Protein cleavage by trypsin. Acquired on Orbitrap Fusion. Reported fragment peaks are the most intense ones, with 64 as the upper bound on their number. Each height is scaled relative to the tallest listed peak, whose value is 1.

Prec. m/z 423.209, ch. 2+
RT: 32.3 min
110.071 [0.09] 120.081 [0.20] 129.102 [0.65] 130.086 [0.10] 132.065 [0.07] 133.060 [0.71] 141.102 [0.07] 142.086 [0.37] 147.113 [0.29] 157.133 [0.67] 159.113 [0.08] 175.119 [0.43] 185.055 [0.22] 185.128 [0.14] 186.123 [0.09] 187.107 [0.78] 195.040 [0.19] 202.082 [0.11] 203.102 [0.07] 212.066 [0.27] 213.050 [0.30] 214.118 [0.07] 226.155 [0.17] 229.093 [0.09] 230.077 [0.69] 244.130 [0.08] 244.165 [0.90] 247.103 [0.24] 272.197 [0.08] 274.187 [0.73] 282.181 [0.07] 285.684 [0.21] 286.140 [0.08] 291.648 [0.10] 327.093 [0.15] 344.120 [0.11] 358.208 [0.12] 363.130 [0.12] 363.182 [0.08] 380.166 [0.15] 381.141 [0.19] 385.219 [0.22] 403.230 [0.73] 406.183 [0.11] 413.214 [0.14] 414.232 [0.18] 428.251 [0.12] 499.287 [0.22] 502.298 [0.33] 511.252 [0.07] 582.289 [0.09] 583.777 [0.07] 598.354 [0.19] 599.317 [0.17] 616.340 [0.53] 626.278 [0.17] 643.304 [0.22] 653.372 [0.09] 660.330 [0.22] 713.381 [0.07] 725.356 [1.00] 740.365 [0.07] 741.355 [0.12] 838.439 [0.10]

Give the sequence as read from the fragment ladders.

The precursor, m/z 423.209 with charge state 2+, has neutral mass 844.403 Da.

We read the y series from the C-terminus, starting from water plus a proton (19.018):
y1 175.119: +156.101 = R
y2 274.187: +99.068 = V
y3 403.230: +129.043 = E
y4 502.298: +99.068 = V
y5 616.340: +114.042 = N
How far from the last y ion to MH+? 229.07 = possibly D + N (order not shown)

b series, N-terminal end first, starting from the mass of a proton (1.007):
b2 230.077: +229.070 = possibly D + N (order not shown)
b3 344.120: +114.043 = N

The steps fix [gap 229.070]NVEVR, where a mass stands for residues that they leave open.

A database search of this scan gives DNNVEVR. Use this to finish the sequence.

- DN: calculated 229.070, observed 229.070
Peptide mass: 844.404 Da (calculated).

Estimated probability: 99%
Peak assignments:
175.119	y1
202.082	a2
212.066	b2-H2O
213.050	b2-NH3
230.077	b2
274.187	y2
327.093	b3-NH3
344.120	b3
385.219	y3-H2O
403.230	y3
502.298	y4
599.317	y5-NH3
616.340	y5
Likely also present: ALKDAVNN (2+, m/z 422.73): y1 133.060, b2 185.128, y2 247.103, b4 428.251, b5 499.287, b6 598.354, y6 660.330